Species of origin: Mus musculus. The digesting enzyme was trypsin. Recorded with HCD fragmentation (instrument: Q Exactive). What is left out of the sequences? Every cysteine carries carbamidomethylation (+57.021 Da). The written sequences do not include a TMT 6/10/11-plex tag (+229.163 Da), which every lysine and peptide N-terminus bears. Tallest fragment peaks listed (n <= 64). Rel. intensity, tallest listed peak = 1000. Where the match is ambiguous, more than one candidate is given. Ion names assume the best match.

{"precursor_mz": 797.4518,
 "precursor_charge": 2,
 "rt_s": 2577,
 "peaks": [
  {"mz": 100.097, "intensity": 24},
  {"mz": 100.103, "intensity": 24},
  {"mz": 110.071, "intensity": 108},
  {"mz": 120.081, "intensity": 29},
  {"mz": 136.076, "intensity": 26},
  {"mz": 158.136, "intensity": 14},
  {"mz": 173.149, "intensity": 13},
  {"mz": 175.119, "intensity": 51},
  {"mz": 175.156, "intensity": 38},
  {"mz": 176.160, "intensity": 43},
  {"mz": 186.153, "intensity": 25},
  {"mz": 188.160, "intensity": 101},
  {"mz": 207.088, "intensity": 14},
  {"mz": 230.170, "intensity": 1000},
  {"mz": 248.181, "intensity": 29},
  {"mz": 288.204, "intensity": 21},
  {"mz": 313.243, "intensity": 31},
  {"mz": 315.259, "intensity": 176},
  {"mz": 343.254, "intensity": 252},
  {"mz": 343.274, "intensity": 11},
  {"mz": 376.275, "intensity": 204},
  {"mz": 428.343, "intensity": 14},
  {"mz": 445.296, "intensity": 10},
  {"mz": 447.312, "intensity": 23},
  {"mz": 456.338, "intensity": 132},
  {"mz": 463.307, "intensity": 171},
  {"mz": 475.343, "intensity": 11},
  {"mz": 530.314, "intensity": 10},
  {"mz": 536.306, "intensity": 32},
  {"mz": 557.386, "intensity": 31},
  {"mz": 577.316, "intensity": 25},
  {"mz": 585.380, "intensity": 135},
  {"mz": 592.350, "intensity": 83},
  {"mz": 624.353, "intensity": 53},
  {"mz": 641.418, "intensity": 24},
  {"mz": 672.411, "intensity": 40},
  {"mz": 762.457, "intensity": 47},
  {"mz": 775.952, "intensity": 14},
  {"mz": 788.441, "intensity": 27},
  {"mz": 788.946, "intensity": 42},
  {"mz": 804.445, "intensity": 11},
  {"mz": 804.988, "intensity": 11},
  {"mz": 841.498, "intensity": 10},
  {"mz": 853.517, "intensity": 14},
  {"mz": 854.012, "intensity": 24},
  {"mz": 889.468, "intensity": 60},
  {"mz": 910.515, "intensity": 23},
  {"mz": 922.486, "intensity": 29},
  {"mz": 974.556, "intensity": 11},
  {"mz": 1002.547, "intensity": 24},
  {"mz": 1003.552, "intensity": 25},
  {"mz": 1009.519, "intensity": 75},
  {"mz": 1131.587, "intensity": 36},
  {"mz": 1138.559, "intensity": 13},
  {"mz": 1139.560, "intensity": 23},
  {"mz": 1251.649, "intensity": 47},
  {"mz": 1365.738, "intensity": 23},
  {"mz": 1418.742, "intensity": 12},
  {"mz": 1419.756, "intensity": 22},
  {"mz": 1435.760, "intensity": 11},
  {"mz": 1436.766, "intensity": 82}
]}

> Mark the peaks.
y1+ +K 376.275, y2+ +S 463.307, y3+ +E 592.350, y5+ +GI 762.457, y6+ +C 922.486, y7+ +S 1009.519, y8+ +E 1138.559, y9+ +L 1251.649, b1+ +I 343.254, b2+ +L 456.338, b3+ +E 585.380, b4+ +S 672.411, b6+ +CG 889.468, b7+ +I 1002.547, b8+ +E 1131.587, y2-H2O+ 445.296, a1+ 315.259, a2+ 428.343, a3+ 557.386, a7+ 974.556, precursor-H2O++ 788.441, cleaved tag 230.170, precursor-H2O++ iso1 788.946, b7+ iso1 1003.552

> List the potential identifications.
ILESCGIESK
Match confidence: 0.99

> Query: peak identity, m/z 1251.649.
m/z 1251.649 represents y9+, namely the last 9 residues (LESCGIESK), charge 1+.

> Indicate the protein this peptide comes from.
TRPM8 channel-associated factor 1 (Tcaf1, Q8BNE1), residues 104 to 113.

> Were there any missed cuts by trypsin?
None were missed.

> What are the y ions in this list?
y1, y2, y3, y5, y6, y7, y8 and y9.